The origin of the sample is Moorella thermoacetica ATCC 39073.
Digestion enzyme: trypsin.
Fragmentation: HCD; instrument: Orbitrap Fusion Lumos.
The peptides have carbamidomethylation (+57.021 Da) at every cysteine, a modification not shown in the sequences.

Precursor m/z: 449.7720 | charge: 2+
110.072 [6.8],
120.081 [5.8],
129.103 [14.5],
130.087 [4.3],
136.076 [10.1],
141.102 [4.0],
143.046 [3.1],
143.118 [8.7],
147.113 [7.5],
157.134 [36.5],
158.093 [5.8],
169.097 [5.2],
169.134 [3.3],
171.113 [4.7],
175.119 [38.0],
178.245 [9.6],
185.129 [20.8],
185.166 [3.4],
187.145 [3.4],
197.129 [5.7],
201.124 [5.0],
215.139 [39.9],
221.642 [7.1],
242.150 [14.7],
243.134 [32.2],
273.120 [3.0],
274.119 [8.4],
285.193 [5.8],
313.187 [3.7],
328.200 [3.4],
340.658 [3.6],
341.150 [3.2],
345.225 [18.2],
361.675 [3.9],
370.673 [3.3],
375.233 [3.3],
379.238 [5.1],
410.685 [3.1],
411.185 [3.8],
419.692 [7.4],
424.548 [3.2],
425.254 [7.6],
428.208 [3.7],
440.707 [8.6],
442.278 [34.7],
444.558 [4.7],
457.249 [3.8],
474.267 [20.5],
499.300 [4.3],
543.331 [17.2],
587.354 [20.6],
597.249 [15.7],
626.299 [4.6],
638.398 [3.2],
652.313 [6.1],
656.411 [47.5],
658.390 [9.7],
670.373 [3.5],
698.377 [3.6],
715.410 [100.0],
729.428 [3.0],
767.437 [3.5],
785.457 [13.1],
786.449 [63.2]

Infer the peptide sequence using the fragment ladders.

In neutral form, the 2+ precursor at m/z 449.7720 has a mass of 897.529 Da.

We read the y series from the C-terminus, starting from water plus a proton (19.018):
y1 175.119: +156.101 = R
y3 345.225: +170.106 = possibly A + V, or G + L/I (order not shown)
y4 442.278: +97.053 = P
y5 543.331: +101.053 = T
y6 656.411: +113.080 = L/I
y7 785.457: +129.046 = E
From the end of the y ladder to the whole peptide (MH+): 113.08 = L/I

Combined: LELTP(170.106 Da)R. These steps give only the mass of each gap. I and L are not distinguished.

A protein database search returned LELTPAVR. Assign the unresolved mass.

170.106 Da is AV, whose residues add up to 170.106.
Its calculated mass is 897.528 Da, and the precursor gives 897.529.

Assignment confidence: 99%
What each peak is: y(1) 175.119 | y(3) 345.225 | y(4) 442.278 | y(4)^2+ 221.642 | y(5) 543.331 | y(6) 656.411 | y(7) 785.457 | b(2) 243.134 | y(1)-NH3 158.093 | y(3)-NH3 328.200 | y(4)-NH3 425.254 | y(6)-H2O 638.398 | y(7)-H2O 767.437 | a(2) 215.139